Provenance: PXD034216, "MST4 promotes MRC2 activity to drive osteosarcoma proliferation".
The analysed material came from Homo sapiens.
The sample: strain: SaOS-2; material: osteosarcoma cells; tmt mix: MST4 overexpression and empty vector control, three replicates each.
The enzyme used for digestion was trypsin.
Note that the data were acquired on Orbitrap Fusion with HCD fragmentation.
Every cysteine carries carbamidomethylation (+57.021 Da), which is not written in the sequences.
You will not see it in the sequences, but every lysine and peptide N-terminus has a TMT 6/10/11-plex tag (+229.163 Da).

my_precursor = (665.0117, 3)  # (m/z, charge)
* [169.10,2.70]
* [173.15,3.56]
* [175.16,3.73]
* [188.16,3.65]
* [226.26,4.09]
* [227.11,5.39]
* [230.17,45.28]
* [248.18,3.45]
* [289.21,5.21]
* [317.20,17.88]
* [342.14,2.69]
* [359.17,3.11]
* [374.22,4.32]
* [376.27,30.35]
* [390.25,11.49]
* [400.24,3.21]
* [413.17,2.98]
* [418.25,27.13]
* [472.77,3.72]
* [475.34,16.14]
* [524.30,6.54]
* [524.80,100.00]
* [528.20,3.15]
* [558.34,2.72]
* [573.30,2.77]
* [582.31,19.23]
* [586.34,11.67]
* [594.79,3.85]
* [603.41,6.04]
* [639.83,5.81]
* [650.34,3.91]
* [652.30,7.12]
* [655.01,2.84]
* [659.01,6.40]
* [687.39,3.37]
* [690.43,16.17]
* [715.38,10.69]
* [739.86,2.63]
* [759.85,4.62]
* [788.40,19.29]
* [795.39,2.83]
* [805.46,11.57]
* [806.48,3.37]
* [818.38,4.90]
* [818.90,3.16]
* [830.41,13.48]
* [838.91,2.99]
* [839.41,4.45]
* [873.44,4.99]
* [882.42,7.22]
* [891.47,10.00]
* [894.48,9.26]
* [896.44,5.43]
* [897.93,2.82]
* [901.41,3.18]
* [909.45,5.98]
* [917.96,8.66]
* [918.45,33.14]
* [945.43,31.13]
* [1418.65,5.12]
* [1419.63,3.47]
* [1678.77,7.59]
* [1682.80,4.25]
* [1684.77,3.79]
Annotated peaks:
- 376.27: y1 +K
- 475.34: y2 +V
- 690.43: y4 +SQ
- 805.46: y5 +D
- 524.80: y7²⁺ +SR
- 582.31: y8²⁺ +D
- 639.83: y9²⁺ +D
- 739.86: y11²⁺ +AE
- 788.40: y12²⁺ +P
- 317.20: b1 +S
- 418.25: b2 +T
- 586.34: b4 +PA
- 715.38: b5 +E
- 830.41: b6 +D
- 945.43: b7 +D
- 594.79: b9²⁺ +SR
- 652.30: b10²⁺ +D
- 759.85: b12²⁺ +SQ
- 472.77: y6-NH3²⁺
- 573.30: y8-H2O²⁺
- 400.24: b2-H2O
- 289.21: a1
- 390.25: a2
- 558.34: a4
- 687.39: a5
- 659.01: precursor-H2O³⁺
- 169.10: int. PA
- 359.17: int. DSR
- 413.17: int. PAED
- 230.17: whole tag
ID: STPAEDDSRDSQVK
Reliability: confident
Theoretical neutral mass: 1992.0166 Da; Precursor error: -1.6 ppm; Intensity explained: 70%; Cleavages seen: 11 of 13; From protein: LIM domain and actin-binding protein 1 (LIMA1, Q9UHB6); Residues: 336-349; Taxon: Homo sapiens; Order not shown by the fragments: S8-R9, S11-Q12